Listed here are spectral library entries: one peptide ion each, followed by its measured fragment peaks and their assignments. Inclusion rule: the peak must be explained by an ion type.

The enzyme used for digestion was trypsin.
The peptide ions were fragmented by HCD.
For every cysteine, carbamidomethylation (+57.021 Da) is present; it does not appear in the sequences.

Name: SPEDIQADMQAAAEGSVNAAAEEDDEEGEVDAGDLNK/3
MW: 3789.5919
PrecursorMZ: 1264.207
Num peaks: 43
147.113 198 y1
186.087 130 internal NA
201.086 194 internal AE
257.124 103 internal NAA
258.108 93 internal AEG
261.155 336 y2
314.134 120 b3
342.130 140 internal PED
374.240 292 y3
429.157 388 b4
489.265 210 y4
514.250 204 a5
524.231 142 b5-H2O
542.247 412 b5
546.287 602 y5
583.267 117 internal PEDIQ
617.327 660 y6
629.278 421 y12-H2O^2
654.306 109 internal PEDIQA
670.300 343 b6
732.350 999 y7
741.342 193 b7
831.415 615 y8
856.369 344 b8
882.374 100 y16^2
943.425 340 y9-NH3
960.456 112 y9
987.407 281 b9
1017.485 851 y10
1115.459 279 b10
1146.515 273 y11
1168.487 112 b11-H2O
1186.510 439 b11
1240.509 105 b12-NH3
1257.540 455 b12
1275.558 254 y12
1328.561 195 b13
1457.623 158 b14
1505.602 233 y14
1634.669 377 y15
1763.689 290 y16
1834.714 313 y17
1905.776 119 y18
Match confidence: 99%

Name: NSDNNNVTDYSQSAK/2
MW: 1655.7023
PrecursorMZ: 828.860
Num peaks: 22
147.113 132 y1
174.088 104 a2
184.072 96 b2-H2O
185.056 84 b2-NH3
202.083 236 b2
299.100 92 b3-H2O
305.182 224 y3
317.109 79 b3
413.138 77 b4-H2O
431.153 63 b4
433.236 146 y4
520.273 254 y5
528.169 115 b5-NH3
545.192 74 b5
642.214 148 b6-NH3
683.331 250 y6
798.366 200 y7
899.410 999 y8
980.482 70 y9-H2O
998.479 286 y9
1112.512 191 y10
1340.596 90 y12
Match confidence: 99%

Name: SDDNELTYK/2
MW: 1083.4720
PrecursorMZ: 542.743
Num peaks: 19
102.055 127 imm(E)
129.102 854 y1-H2O
130.087 496 y1-NH3
136.076 848 imm(Y)
147.113 986 y1
175.071 758 a2
185.056 122 b2-H2O
203.066 884 b2
310.176 674 y2
318.094 208 b3
359.118 163 internal DNE
411.224 767 y3
524.310 402 y4
561.181 123 b5
653.347 313 y5
767.392 324 y6
864.396 140 y7-H2O
882.417 999 y7
997.441 301 y8
Match confidence: 99%

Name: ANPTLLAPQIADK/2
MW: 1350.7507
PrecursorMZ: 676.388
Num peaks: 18
129.102 277 y1-H2O
130.086 111 y1-NH3
147.113 272 y1
169.060 168 b2-NH3
186.087 308 b2
294.180 302 internal PTL-H2O
312.189 222 internal PTL
333.177 127 y3
339.203 114 internal PQI
366.177 212 b4-H2O
425.275 116 internal PTLL
525.266 160 internal PQIAD
583.841 322 y11^2
671.373 999 y6
742.411 795 y7
855.494 772 y8
968.576 568 y9
1069.618 269 y10
Match confidence: 90%